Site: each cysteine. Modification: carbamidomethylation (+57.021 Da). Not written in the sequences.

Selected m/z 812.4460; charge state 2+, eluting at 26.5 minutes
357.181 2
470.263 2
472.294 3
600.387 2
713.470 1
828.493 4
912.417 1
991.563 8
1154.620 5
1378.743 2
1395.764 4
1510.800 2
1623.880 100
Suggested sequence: LDQIYYDLKPTVR (prob. 0.99)
Modified residues: none | Monoisotopic mass: 1622.8668 Da | Mass error: +6.5 ppm | Matched intensity: 99% | Bond coverage: 9 of 12 | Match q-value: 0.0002 | Measured neutral mass: 1622.877 Da | Stretches of unproven order: P10-R13
Interpreted peaks: b3 357.18 | b4 470.26 | y4 472.29 | y5 600.39 | y6 713.47 | y7 828.49 | y8 991.56 | y9 1154.62 | y11-NH3 1378.74 | y11 1395.76 | y12 1510.80 | precursor 1623.88

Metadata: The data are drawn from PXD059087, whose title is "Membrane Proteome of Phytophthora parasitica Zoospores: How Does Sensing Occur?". The sample under study is from Phytophthora nicotianae. Experimental condition: material: zoospore flagella membrane fraction; time: zoospore stage; medium: V8 liquid medium, then 2% water agar for 7 days, zoospores released in water; extract: membrane-enriched (Mem-PER), SDS-PAGE gel band in-gel tryptic digest. Protein cleavage by trypsin. MS used: timsTOF Pro.